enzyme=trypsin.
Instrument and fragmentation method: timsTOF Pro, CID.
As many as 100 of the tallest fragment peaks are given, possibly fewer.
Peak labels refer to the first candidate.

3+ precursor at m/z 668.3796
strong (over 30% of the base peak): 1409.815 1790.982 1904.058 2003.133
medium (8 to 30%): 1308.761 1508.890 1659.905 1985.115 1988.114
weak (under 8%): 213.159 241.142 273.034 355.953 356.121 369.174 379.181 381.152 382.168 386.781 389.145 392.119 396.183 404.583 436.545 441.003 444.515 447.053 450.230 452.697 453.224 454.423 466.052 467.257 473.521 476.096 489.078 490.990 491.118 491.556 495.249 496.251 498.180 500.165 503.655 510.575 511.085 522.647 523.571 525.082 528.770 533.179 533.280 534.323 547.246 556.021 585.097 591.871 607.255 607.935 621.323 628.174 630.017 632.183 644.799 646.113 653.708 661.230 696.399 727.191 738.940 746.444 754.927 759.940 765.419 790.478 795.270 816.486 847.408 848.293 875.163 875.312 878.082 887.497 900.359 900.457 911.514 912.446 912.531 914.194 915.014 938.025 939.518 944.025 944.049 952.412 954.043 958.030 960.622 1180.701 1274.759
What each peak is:
mz,ion
213.16,b2
382.17,int(D[-18.0106]NAV)
396.18,int(LD[-18.0106]NA)
467.26,a5
495.25,b5
534.32,y9++
696.40,y12-H2O++
746.44,y13-NH3++
790.48,y14++
887.50,y16-NH3++
911.51,y8
944.03,y17-NH3++
1180.70,y10
1308.76,y11
1409.82,y12
1508.89,y13
1790.98,y16
1904.06,y17
2003.13,precursor
Candidates:
1. VLD[-18.0106]NAVTQIRPLQQQGIK - 85%
2. anything else - 15%
Precursor error: -7.7 ppm | Bonds covered: 9 of 17 | Precursor neutral mass: 2002.117 Da